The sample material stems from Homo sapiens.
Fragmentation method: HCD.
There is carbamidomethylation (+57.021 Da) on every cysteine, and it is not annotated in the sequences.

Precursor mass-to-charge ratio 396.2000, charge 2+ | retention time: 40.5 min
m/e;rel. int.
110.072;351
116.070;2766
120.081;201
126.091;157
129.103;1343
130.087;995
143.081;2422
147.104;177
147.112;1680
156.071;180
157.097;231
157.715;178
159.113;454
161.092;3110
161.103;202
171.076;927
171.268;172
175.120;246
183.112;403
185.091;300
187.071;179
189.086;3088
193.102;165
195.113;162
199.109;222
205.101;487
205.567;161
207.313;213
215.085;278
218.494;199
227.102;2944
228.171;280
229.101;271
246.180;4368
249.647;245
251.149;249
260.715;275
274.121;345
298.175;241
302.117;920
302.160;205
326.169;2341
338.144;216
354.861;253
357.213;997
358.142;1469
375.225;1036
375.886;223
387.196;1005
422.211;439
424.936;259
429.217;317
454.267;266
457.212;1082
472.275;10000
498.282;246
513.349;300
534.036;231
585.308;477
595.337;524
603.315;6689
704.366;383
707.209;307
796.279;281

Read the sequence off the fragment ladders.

The precursor ion (m/z 396.2000, charge 2+) has a neutral mass of 790.385 Da.

y series read C-terminus first; origin at water plus a proton (19.018):
y1 147.112: +128.094 = K
y2 246.180: +99.068 = V
y3 375.225: +129.045 = E
y4 472.275: +97.050 = P
y5 603.315: +131.040 = M
y6 704.366: +101.051 = T
From the last y ion up to MH+: 87.03 = S

Result: STMPEVK, 790.389 Da (calculated).

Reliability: 0.99
Peak identities: [(472.28, "y4"), (603.32, "y5"), (246.18, "y2"), (161.09, "a2"), (189.09, "b2"), (227.10, "internal PE"), (326.17, "internal PEV"), (147.11, "y1"), (358.14, "internal MPE"), (129.10, "y1-H2O"), (457.21, "internal MPEV"), (375.23, "y3"), (387.20, "precursor-H2O^2"), (357.21, "y3-H2O"), (130.09, "y1-NH3"), (171.08, "b2-H2O"), (302.12, "b3-H2O"), (585.31, "y5-H2O"), (704.37, "y6"), (228.17, "y2-H2O"), (229.10, "internal MP"), (454.27, "y4-H2O"), (199.11, "internal PE-CO"), (302.16, "y5^2")]